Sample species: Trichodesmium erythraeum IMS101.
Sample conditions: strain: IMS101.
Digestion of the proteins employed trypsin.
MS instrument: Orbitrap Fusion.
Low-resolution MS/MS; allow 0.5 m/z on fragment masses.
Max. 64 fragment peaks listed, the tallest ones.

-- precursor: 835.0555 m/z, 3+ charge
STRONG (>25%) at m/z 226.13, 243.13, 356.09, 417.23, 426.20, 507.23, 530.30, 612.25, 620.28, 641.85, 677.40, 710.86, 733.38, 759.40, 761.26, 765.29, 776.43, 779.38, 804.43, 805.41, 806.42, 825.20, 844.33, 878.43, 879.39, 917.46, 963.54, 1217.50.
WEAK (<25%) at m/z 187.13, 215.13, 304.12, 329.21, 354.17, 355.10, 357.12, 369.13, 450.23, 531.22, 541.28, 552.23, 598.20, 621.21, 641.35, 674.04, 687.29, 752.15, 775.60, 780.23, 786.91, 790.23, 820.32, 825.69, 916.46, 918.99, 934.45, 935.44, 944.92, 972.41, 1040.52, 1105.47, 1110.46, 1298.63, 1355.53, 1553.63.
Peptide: NQPEEPQQYNDNEIAIIGMSGR
ID confidence: 0.90
Lower-ranked matches: -
Molecular formula: C104H163N31O39S
Calculated monoisotopic mass: 2502.1445 Da
Share of listed intensity explained: 28%
Precursor neutral mass: 2502.145 Da
Stretches of unproven order: N1-Q2, P3-E5, P6-E13, M19-R22
Identified fragments: 804.43: y8; 620.28: y6; 507.23: y5; 805.41: y8+i; 917.46: y9; 733.38: y7; 243.13: b2; 598.20: b5; 944.92: y17-17(2+) or y17-18(2+); 621.21: y6+i; 450.23: y4; 215.13: a2 or y2-17